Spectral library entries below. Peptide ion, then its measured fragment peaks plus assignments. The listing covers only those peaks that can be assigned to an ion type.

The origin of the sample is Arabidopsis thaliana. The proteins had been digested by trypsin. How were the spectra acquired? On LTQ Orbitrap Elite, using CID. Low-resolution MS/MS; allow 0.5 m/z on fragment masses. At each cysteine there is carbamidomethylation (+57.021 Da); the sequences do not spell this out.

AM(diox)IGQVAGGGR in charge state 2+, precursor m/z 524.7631
207.17 | 8 [a2]
232.32 | 4 [y2]
235.24 | 32 [b2]
346.14 | 45 [y4]
405.43 | 5 [b4]
407.80 | 23 [y9^2]
417.26 | 66 [y5]
489.26 | 12 [y10^2]
516.03 | 100 [p-18^2]
533.51 | 5 [b5]
615.50 | 20 [b6-17]
616.46 | 3 [b6-17 13C]
632.46 | 31 [b6]
633.40 | 4 [b6 13C]
644.49 | 13 [y7]
701.60 | 44 [y8]
703.56 | 17 [b7]
814.56 | 36 [y9]
Chance of being right: 90%